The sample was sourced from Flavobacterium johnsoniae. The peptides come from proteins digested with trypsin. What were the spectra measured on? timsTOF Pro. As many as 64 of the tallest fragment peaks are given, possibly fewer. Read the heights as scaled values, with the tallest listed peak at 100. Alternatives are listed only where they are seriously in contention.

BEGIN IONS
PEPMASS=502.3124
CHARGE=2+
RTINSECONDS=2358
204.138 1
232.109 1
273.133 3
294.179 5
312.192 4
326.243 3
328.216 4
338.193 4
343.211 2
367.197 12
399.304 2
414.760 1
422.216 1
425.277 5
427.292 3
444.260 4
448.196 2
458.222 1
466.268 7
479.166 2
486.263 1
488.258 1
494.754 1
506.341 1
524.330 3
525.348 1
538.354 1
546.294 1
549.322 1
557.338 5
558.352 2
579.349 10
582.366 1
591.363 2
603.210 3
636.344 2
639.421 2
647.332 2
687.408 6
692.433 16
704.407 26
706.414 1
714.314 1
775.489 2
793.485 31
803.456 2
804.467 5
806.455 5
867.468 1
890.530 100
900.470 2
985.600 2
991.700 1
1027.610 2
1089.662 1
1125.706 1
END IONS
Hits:
- IPTLLVYGK (high, 99%)
Elemental formula: C49H82N10O12
Theoretical neutral mass: 1002.6114 Da
Mass error: -1.1 ppm
Matched intensity: 65%
Backbone bonds with an ion: 7 of 8
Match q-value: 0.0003
From protein: DNA-directed RNA polymerase subunit beta' (rpoC, A5FIJ4)
Observed mass: 1002.610 Da
Termini: one end was not made by the enzyme
Fragment ions: 204.138 y2 | 294.179 b3-H2O | 312.192 b3 | 326.243 int(LLV) | 367.197 y3 | 425.277 b4 | 427.292 int(TLLV) | 466.268 y4 | 538.354 b5 | 579.349 y5 | 687.408 int(PTLLVY) | 692.433 y6 | 793.485 y7 | 890.530 y8